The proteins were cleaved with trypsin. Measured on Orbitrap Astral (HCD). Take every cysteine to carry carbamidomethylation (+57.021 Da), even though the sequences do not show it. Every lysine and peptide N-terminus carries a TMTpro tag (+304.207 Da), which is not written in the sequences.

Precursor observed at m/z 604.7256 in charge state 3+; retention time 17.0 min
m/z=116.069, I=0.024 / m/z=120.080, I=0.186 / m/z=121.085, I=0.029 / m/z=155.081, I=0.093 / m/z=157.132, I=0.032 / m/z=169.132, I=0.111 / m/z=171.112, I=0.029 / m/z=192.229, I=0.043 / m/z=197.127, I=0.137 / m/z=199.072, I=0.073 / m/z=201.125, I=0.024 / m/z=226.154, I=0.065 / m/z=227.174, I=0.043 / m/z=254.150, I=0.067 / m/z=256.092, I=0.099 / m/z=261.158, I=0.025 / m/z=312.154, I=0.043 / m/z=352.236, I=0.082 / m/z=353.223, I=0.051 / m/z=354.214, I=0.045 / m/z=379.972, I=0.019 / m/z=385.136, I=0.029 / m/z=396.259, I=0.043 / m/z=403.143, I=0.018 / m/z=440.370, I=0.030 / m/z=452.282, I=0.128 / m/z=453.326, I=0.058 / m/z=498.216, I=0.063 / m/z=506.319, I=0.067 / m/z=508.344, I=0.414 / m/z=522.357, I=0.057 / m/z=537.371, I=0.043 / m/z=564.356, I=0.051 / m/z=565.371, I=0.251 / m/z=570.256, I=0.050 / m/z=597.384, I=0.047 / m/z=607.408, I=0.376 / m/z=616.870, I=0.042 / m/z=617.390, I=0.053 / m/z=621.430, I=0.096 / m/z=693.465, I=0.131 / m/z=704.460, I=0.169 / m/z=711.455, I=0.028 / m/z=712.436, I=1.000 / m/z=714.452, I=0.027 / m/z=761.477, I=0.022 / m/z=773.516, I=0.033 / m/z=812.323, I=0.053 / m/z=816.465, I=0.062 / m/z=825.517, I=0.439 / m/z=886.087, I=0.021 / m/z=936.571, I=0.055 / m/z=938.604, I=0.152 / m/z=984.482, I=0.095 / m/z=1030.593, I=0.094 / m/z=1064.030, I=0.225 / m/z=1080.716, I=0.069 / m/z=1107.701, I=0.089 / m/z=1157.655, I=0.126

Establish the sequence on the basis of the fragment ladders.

For precursor m/z 604.7256 and charge 3+: neutral mass 1811.155 Da.

y series | from C-terminus | start H2O + H+ (19.018):
y2 508.344: +489.326 = a gap that fits G + K(+304.21) (order open)
y3 607.408: +99.064 = V
y4 704.460: +97.052 = P
y5 761.477: +57.017 = G
Gap from the last y ion to MH+: 1050.69 = a gap (residues unknown)

b ions in order from the N-terminus, measured from a proton (1.007):
b1 452.282: +451.275 = F with the terminal +304.21
b2 565.371: +113.089 = L/I
b3 712.436: +147.065 = F
b4 825.517: +113.081 = L/I
b5 938.604: +113.087 = L/I

Given the precursor mass, the b ion at 938.604 and the y ion at 761.477 break bonds that are 113.09 apart: L/I

Partial sequence: FLFLLLGPV[489.326]. L stands for leucine or isoleucine, which have the same mass.

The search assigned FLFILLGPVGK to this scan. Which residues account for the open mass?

GK(+304.21) accounts for the 489.326 gap (calc. 489.324).
The peptide's calculated mass is 1811.157 Da.

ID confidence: 0.99
Annotation: 120.080 [imm(F)] | 121.085 [imm(F) isotope] | 155.081 [internal GP] | 169.132 [internal PV-28] | 171.112 [internal LG] | 197.127 [internal PV] | 227.174 [internal IL] | 254.150 [internal GPV] | 261.158 [internal LF] | 452.282 [b1] | 508.344 [y2] | 537.371 [a2] | 565.371 [b2] | 607.408 [y3] | 704.460 [y4] | 712.436 [b3] | 761.477 [y5] | 825.517 [b4] | 938.604 [b5]